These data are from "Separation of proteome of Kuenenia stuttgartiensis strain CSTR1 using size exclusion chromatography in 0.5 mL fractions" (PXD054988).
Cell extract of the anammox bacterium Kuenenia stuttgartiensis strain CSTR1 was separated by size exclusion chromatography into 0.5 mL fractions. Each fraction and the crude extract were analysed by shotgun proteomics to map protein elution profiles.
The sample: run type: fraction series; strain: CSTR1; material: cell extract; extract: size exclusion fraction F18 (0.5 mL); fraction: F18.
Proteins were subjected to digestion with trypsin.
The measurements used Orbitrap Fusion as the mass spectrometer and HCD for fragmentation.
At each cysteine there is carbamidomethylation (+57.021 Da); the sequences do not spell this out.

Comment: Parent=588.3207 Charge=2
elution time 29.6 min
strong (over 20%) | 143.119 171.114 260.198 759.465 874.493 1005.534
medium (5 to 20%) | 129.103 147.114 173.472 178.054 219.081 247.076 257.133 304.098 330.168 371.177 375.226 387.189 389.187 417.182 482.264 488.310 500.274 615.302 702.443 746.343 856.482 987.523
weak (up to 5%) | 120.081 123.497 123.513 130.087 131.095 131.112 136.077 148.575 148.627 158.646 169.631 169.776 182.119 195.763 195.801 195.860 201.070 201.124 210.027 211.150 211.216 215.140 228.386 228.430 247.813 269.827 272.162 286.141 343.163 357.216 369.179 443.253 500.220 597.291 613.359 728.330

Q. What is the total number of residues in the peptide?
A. Peptide length = 11 residues.

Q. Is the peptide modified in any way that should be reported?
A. Nope.

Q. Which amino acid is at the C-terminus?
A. K, lysine.

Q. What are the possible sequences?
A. GIMDGITLDIK
Estimated confidence: 99%

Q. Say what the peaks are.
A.
y1-H2O: 129.103
y1-NH3: 130.087
a2: 143.119
y1: 147.114
b2: 171.114
int(IT): 215.140
int(MD-CO): 219.081
int(MD): 247.076
y2: 260.198
int(GIT): 272.162
int(DGI): 286.141
int(MDG): 304.098
int(TLD): 330.168
y3-H2O: 357.216
y3: 375.226
int(DGIT): 387.189
a4: 389.187
b4: 417.182
int(ITLD): 443.253
y4: 488.310
y6: 702.443
y7: 759.465
y8-H2O: 856.482
y8: 874.493
y9-H2O: 987.523
y9: 1005.534